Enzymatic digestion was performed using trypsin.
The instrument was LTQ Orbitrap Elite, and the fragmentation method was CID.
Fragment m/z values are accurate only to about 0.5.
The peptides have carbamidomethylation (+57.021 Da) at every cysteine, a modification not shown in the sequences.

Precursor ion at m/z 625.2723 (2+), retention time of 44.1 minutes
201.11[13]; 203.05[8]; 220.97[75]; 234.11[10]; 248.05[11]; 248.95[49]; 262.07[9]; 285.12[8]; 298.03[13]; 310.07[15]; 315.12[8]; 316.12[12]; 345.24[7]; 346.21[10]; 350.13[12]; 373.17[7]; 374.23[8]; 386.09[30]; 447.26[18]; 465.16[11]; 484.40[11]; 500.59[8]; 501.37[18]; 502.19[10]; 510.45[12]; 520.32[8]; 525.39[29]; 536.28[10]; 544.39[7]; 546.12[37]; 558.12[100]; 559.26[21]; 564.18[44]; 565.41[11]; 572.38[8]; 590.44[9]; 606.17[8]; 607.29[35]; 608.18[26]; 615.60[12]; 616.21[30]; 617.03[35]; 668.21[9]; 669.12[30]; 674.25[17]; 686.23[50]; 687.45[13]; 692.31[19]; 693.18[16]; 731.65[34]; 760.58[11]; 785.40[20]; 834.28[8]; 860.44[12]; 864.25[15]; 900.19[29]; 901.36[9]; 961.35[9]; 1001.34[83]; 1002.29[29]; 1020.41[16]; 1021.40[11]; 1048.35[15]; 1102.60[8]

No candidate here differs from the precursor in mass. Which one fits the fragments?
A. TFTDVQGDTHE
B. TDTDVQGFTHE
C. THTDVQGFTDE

Answer: A, TFTDVQGDTHE. Matched b and y ion counts: 15 for A, 5 for B and 1 for C.

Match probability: 0.99
Assignments: 558.12 is y5+ | 1001.34 is y9+ | 220.97 is a2+ | 686.23 is y6+ | 248.95 is b2+ | 564.18 is b5+ | 546.12 is b5-H2O+ | 617.03 is parent-NH3++ | 616.21 is parent-H2O++ | 386.09 is y3+ | 1002.29 is y9+ iso1 | 900.19 is y8+ | 559.26 is y5+ iso1 | 785.40 is y7+ | 692.31 is b6+ | 501.37 is y9++ | 674.25 is b6-H2O+ | 864.25 is b8+ | 350.13 is b3+ | 465.16 is b4+ | 901.36 is y8+ iso1 | 668.21 is y6-H2O+ | 285.12 is y2+ | 1102.60 is b10+